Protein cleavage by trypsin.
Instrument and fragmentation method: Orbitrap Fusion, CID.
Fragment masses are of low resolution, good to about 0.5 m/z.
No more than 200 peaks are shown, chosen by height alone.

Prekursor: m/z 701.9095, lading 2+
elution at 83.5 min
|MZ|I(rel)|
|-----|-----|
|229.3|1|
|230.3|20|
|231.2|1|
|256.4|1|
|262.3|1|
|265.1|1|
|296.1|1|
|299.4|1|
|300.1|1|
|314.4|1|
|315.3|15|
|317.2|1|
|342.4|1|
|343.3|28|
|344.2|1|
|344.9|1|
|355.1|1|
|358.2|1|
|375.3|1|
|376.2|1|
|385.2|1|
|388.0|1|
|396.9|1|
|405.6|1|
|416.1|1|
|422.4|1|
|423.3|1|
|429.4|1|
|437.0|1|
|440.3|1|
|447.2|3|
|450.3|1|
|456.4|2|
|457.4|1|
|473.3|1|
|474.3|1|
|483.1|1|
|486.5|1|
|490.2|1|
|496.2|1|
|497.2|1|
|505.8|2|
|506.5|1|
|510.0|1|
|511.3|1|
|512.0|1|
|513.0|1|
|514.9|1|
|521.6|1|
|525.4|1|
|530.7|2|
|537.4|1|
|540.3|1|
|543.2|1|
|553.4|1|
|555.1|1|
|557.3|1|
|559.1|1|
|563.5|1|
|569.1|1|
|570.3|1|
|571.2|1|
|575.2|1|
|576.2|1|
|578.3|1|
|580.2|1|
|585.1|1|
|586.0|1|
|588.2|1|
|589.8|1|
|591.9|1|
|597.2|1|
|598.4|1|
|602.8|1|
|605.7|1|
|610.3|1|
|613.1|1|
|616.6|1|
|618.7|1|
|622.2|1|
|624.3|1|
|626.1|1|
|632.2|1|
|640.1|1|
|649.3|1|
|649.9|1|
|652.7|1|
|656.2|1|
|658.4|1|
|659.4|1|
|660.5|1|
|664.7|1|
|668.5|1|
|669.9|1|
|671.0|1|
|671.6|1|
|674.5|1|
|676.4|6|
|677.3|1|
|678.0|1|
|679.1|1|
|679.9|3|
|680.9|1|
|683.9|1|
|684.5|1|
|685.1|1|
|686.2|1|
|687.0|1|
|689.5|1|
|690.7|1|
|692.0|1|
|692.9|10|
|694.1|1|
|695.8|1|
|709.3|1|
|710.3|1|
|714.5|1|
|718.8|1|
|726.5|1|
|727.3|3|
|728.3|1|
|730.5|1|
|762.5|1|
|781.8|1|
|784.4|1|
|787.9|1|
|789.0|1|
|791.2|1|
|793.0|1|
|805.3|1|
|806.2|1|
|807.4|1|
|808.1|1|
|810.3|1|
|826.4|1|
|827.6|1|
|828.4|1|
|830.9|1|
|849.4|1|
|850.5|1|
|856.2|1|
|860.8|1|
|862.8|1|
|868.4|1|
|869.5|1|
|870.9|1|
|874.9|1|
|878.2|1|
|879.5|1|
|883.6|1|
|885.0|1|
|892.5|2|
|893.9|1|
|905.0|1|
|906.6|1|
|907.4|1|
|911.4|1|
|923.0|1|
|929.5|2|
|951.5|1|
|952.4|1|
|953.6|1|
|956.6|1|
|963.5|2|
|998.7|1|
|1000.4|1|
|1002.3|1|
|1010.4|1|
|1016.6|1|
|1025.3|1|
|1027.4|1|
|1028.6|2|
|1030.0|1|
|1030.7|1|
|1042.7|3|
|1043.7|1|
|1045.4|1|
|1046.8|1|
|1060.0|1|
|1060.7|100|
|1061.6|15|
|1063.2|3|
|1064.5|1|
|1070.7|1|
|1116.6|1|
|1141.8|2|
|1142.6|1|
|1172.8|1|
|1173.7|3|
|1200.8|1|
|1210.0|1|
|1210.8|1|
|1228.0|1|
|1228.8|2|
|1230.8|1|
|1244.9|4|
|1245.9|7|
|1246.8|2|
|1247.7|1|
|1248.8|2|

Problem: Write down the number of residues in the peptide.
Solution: It contains 11 residues.

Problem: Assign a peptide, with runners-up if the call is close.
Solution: (tmt)-IPASETTVLSR (confidence 0.99)

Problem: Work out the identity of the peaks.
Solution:
315.3	a(1)
343.3	b(1)
447.2	y(8)++
530.7	y(10)++
676.4	y(6)
677.3	y(6) 13C
692.9	precursor-H2O++
727.3	b(5)
728.3	b(5) 13C
892.5	y(8)
1028.6	b(8)
1042.7	y(10)-H2O
1043.7	y(10)-H2O 13C
1060.7	y(10)
1061.6	y(10) 13C
1141.8	b(9)

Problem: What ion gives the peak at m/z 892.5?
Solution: The peak at m/z 892.5 comes from y(8), that is, the last 8 residues (SETTVLSR), charge 1+.

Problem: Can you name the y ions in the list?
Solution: y6, y8 and y10.

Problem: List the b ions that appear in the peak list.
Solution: b1, b5, b8 and b9.

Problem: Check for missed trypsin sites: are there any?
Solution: Count: 0.